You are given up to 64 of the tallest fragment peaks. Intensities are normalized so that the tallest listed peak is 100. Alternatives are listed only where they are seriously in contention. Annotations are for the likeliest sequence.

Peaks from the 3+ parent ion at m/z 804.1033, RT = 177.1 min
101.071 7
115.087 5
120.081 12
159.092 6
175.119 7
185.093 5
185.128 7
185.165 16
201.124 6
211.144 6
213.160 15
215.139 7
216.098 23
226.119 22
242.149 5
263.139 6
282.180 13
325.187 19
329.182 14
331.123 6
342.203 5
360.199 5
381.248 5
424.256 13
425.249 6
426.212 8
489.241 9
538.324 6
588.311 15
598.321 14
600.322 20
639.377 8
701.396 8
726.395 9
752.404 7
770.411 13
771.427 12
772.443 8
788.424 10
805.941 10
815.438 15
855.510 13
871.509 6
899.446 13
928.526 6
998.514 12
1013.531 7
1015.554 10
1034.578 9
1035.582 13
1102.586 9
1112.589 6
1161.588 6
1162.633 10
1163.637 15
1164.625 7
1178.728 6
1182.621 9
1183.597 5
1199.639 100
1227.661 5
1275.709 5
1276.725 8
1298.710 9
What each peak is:
ion	m/z
immonium Q	101.071
y1	175.119
int(PS)	185.093
a2	185.165
int(SL)	201.124
b2	213.160
int(TL)	215.139
int(PQ)	226.119
int(PQV)	325.187
b3	342.203
y3	360.199
int(PQVV)	424.256
y4	489.241
b5-H2O	538.324
y5	588.311
y11++	600.322
b6-H2O	639.377
y6	701.396
b7-H2O	770.411
b7	788.424
y7	815.438
y8	928.526
b9	1013.531
y9	1015.554
y10	1102.586
y11-NH3	1182.621
y11	1199.639
y12	1298.710
Best hit: VLETLTMPQVVPSSLNLVENAR - 99%
Modified residues: none
Mass error: -2.4 ppm
Matched intensity: 54%
Cleavages seen: 15 of 21
Observed mass: 2409.288 Da

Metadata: The sample was obtained from Homo sapiens. Digestion was done with trypsin. The technique used to fragment the peptides was HCD.